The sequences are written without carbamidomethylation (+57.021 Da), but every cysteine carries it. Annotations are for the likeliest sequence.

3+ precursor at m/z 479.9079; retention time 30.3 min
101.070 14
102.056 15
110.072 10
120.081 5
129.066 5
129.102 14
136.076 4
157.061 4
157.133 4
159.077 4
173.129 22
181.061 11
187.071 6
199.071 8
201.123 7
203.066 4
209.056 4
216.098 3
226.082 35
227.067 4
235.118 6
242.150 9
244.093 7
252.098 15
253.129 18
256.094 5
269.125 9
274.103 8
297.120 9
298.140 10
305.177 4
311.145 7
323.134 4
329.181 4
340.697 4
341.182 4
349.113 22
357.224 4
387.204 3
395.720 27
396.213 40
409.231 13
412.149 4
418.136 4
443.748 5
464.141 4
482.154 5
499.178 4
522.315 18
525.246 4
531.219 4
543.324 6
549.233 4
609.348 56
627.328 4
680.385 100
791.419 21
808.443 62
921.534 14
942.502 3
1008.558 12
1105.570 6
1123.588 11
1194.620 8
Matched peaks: 101.070 [imm. Q] | 102.056 [a1] | 110.072 [imm. H] | 159.077 [AS internal] | 173.129 [SL-CO internal] | 187.071 [AD internal] | 201.123 [SL internal] | 203.066 [DS internal] | 216.098 [a2] | 226.082 [b2-H2O] | 227.067 [b2-NH3] | 235.118 [y2-H2O] | 242.150 [LQ internal] | 244.093 [b2] | 253.129 [y2] | 256.094 [ADS-H2O internal] | 274.103 [ADS internal] | 297.120 [b3-H2O] | 305.177 [y5²⁺] | 329.181 [SLQ internal] | 340.697 [y6²⁺] | 357.224 [SLR internal] | 395.720 [y7-H2O²⁺] | 396.213 [y7-NH3²⁺] | 409.231 [y3] | 412.149 [b4-H2O] | 499.178 [b5-H2O] | 522.315 [y4] | 609.348 [y5] | 680.385 [y6] | 791.419 [y7-NH3] | 808.443 [y7] | 921.534 [y8] | 1008.558 [y9] | 1105.570 [y10-H2O] | 1123.588 [y10] | 1194.620 [y11]
Assignment: ENADSLQASLRPH 0.99
Calculated monoisotopic mass: 1436.7008 Da | Explained intensity: 77% | Backbone bonds with an ion: 10 of 12 | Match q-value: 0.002 | Protein match: Apolipoprotein A-IV (APOA4, P06727) | Residues: 170-182 | Stretches of unproven order: E1-N2, P12-H13

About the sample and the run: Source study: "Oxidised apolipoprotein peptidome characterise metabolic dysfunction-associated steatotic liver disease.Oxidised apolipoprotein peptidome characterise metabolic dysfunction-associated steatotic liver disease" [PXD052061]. Organism(s): Homo sapiens. No protease digestion was performed before the peptides were measured. Instrument for these spectra: Q Exactive.